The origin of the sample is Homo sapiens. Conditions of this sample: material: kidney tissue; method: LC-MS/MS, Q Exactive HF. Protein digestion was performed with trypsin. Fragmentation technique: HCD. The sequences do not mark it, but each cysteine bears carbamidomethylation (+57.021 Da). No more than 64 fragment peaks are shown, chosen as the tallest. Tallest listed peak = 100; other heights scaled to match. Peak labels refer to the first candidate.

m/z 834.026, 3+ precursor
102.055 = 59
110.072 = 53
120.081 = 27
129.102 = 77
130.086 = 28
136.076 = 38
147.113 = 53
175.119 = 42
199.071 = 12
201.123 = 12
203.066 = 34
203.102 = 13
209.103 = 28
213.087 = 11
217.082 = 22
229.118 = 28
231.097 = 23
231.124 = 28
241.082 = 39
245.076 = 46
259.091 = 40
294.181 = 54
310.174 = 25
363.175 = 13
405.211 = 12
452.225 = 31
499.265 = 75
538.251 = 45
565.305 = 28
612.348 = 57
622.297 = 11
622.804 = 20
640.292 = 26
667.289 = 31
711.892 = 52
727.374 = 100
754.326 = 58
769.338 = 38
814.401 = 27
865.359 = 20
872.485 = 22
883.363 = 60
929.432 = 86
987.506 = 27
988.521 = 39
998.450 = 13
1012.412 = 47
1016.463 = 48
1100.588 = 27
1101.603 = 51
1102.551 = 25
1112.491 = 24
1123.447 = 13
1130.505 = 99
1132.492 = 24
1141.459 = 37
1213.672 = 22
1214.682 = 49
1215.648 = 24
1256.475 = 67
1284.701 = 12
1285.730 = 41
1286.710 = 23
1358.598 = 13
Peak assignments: b6+ at 727.374, b10+ at 1130.505, b8+ at 929.432, y1-H2O+ at 129.102, b4+ at 499.265, y10+ at 1256.475, y7+ at 883.363, imm. E at 102.055, y6+ at 754.326, b5+ at 612.348, y2+ at 294.181, y1+ at 147.113, b9+ at 1016.463, y8+ at 1012.412, internal DE at 245.076, y4+ at 538.251, internal EE at 259.091, internal EE-H2O at 241.082, y9+ at 1141.459, internal DS at 203.066, y5+ at 667.289, y1-NH3+ at 130.086, internal DL at 229.118, imm. F at 120.081, b7+ at 814.401, b10-H2O+ at 1112.491, internal EE-CO at 231.097, internal ES at 217.082, b11++ 13C at 622.804, y7-H2O+ at 865.359, y9-H2O+ at 1123.447, b9-H2O+ at 998.450, b12+ at 1358.598, internal ES-H2O at 199.071, y3-H2O+ at 405.211, internal DL-CO at 201.123, b11++ at 622.297
ID: RLNDLDSDSNLDEEESEDEFK picked at isotope +1 (probable)
Modifications: none
Elemental formula: C101H155N27O47
Explained intensity: 65%
Backbone bonds with an ion: 16 of 20
Source protein: Remodeling and spacing factor 1 (RSF1, Q96T23)
Taxon: Homo sapiens
Neutral mass: 2499.056 Da (M+1 peak)
Stretches of unproven order: R1-D4, D18-E19